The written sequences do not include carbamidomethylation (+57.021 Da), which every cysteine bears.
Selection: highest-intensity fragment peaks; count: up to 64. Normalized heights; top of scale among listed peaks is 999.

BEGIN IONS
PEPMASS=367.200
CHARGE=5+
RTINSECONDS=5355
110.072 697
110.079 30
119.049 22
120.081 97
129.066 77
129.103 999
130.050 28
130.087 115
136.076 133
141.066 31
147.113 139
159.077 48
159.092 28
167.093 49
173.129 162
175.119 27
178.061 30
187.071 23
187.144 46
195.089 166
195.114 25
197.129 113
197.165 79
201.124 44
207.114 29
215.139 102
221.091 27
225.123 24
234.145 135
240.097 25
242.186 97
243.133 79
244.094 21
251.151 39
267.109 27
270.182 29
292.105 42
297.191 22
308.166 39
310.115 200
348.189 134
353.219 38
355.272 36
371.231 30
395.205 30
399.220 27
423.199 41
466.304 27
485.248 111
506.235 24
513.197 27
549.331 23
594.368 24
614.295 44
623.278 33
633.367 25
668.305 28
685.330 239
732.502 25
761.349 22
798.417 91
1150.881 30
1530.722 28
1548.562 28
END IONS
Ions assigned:
y1: 147.113
y2: 234.145
y3: 348.189
y4: 485.248
y5: 614.295
y6: 685.330
y7: 798.417
b2: 242.186
b3: 355.272
y1-H2O: 129.103
y1-NH3: 130.087
y6-NH3: 668.305
b4-H2O: 466.304
b5-H2O: 594.368
int(DGH): 310.115
int(KLE-H2O): 353.219
int(KLE): 371.231
int(IDGH): 423.199
imm(H): 110.072
Best match: LKLEQIDGHIAEHNSK (almost certain, 99%)
Modifications: none; Intensity explained: 61%; Cleavages seen: 9 of 15; Source protein: Structural maintenance of chromosomes protein 4 (SMC4, Q9NTJ3); Order taken from the database: L1-K2, E4-H9

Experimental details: Taxonomy: Homo sapiens. The sample: strain: HEK293T; material: cells; method: Q Exactive, data-dependent MS/MS. The protease used was trypsin. Spectra were acquired by HCD fragmentation.